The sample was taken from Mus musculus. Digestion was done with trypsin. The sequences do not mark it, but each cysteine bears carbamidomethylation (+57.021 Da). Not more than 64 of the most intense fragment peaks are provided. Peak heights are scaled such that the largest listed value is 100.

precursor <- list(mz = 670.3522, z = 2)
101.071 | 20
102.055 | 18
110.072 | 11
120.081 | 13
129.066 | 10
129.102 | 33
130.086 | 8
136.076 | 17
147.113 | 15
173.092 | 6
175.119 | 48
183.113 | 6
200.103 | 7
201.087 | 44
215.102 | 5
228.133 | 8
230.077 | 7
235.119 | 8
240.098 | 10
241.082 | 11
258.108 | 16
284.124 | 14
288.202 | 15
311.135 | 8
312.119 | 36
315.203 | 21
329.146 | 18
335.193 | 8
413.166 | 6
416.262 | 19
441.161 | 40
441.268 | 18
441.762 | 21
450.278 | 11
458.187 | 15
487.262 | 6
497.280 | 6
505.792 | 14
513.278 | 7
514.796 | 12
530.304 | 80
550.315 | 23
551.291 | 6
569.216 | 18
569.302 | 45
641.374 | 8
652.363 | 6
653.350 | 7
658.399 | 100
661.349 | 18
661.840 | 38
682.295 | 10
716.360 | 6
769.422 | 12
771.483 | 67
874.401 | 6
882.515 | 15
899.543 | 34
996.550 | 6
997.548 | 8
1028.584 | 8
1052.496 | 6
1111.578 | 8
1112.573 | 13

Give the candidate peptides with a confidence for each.
(pyro)-QEAEQLKNQIR (99%)

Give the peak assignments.
101.07: Imm-Q | 102.06: Imm-E | 173.09: internal EA-28 | 175.12: y(1) | 201.09: internal EA | 240.10: internal EQ-18 | 241.08: b(2) | 258.11: internal EQ | 284.12: a(3) | 288.20: y(2) | 311.14: internal AEQ-18 | 312.12: b(3) | 329.15: internal AEQ | 413.17: a(4) | 416.26: y(3) | 441.16: b(4) | 441.76: y(7)-17^2 | 450.28: y(7)^2 | 458.19: internal EAEQ | 505.79: y(8)-18^2 | 513.28: y(4)-17 | 514.80: y(8)^2 | 530.30: y(4) | 550.32: y(9)^2 | 569.22: b(5) | 641.37: y(5)-17 | 658.40: y(5) | 661.35: precursor-18^2 | 661.84: precursor-17^2 | 771.48: y(6) | 882.52: y(7)-17 | 899.54: y(7) | 1028.58: y(8) | 1052.50: b(9)

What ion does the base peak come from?
That's y(5) at m/z 658.399, in other words the last 5 residues (KNQIR), charge 1+.